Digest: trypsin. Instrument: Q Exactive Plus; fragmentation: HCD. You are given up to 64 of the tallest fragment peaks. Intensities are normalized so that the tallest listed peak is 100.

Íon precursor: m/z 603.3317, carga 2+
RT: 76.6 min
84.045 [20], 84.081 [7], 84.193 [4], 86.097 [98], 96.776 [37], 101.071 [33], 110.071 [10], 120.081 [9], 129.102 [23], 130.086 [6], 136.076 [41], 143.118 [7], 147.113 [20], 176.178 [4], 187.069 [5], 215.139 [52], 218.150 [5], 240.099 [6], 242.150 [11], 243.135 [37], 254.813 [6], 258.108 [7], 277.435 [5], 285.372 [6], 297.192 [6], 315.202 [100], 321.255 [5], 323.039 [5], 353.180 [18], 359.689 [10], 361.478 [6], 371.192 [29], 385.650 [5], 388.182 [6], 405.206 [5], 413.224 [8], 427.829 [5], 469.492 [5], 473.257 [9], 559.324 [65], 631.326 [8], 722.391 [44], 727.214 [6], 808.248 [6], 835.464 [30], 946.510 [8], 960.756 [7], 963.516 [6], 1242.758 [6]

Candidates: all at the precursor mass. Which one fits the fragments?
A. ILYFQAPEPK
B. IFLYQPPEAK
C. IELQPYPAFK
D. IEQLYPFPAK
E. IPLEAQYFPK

D fits best.

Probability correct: 99%
Ions assigned: 84.045 immonium E-H2O | 84.081 immonium K-NH3 | 86.097 immonium L/I | 101.071 immonium Q | 120.081 immonium F | 129.102 y1-H2O | 130.086 y1-NH3 | 136.076 immonium Y | 147.113 y1 | 215.139 a2 | 218.150 y2 | 240.099 internal-EQ-H2O | 242.150 internal-QL | 243.135 b2 | 258.108 internal-EQ | 297.192 y3-H2O | 315.202 y3 | 353.180 b3-H2O | 371.192 b3 | 559.324 y5 | 722.391 y6 | 835.464 y7 | 946.510 y8-NH3